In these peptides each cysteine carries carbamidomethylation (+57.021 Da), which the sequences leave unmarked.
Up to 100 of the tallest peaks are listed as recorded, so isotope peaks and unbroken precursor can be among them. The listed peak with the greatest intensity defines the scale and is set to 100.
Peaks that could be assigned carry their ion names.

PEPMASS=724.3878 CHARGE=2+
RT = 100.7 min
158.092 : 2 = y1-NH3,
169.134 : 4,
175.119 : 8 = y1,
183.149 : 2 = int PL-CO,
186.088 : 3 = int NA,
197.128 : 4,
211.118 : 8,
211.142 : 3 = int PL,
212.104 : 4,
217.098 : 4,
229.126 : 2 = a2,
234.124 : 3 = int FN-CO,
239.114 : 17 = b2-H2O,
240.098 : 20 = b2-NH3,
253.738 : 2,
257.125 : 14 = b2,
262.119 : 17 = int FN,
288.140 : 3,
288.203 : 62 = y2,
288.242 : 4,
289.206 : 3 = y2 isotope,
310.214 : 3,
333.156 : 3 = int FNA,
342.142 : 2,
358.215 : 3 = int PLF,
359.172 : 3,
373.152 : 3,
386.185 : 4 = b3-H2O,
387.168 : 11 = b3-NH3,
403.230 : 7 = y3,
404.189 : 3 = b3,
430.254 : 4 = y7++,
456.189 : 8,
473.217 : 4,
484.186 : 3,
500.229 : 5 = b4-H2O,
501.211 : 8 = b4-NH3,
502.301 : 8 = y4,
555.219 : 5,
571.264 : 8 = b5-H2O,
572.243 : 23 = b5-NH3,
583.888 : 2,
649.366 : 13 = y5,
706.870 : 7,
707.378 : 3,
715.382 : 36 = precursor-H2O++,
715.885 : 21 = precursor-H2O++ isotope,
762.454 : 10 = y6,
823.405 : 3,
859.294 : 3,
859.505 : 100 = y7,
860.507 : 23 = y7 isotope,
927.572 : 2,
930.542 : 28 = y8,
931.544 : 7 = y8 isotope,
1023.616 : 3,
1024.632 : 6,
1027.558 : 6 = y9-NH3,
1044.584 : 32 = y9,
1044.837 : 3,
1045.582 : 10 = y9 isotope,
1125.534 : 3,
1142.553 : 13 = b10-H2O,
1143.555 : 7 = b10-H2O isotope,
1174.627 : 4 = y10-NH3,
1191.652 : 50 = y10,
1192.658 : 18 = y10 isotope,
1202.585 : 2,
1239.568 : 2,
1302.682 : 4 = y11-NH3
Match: QQFNAPLFVDLR 99%
Modified residues: none; Theoretical neutral mass: 1446.7619 Da; Matched intensity: 86%; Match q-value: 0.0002; Measured neutral mass: 1446.761 Da

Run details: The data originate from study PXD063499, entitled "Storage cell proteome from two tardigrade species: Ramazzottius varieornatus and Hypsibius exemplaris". Species listed for the study: Ramazzottius varieornatus and Hypsibius exemplaris. Two tardigrade species with different desiccation tolerance were compared by proteomics of their isolated storage cells, aiming to identify protein differences that could explain the tolerance disparity. Storage cells were isolated from starved adult animals of each species. Experimental condition: material: storage cells; treatment: starved 48 h. The proteins underwent trypsin digestion. The instrument in this experiment was Orbitrap Exploris 480; ions were fragmented by HCD.